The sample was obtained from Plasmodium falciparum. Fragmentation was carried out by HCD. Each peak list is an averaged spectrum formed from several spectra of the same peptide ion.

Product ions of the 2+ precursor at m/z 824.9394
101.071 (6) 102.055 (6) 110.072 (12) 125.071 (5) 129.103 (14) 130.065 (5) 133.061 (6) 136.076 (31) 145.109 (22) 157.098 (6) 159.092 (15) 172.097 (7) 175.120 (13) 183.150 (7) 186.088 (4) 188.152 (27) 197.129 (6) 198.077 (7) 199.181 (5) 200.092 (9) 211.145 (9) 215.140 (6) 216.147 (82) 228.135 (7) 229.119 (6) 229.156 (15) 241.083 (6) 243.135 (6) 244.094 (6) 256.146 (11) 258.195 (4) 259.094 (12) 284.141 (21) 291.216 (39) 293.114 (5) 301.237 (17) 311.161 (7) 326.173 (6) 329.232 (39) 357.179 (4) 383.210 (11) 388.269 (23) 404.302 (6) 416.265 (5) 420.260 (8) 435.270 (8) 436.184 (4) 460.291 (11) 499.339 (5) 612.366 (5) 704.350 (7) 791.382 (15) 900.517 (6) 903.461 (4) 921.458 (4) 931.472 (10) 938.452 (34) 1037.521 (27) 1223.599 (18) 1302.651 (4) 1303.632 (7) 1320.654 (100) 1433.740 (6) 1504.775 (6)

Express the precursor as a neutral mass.
Evaluating 2 × (m/z − 1.00728) gives 1647.864 Da.

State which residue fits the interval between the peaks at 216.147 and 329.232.
Here the gap is 113.085, a match for leucine or isoleucine (L/I) with its residue mass of 113.084.

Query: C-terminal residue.
Arginine, i.e. R.

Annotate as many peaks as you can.
y1 +R 175.120, y5 704.350, y6 +S 791.382, y7 +F 938.452, y8 +V 1037.521, y9 +W 1223.599, y10 +P 1320.654, y11 +I 1433.740, b1 +(+144.10)-A 216.147, b2 +I 329.232, b4 +PW 612.366, y10-H2O 1302.651, y10-NH3 1303.632, a1 188.152, a2 301.237, internal IP-CO 183.150, internal IP 211.145, internal PW-CO 256.146, internal PW 284.141, internal PWV 383.210, imm(Q) 101.071, imm(W) 159.092, intact tag 145.109

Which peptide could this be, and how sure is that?
(+144.10)-AIPWVFSWTQNR (prob. 99%)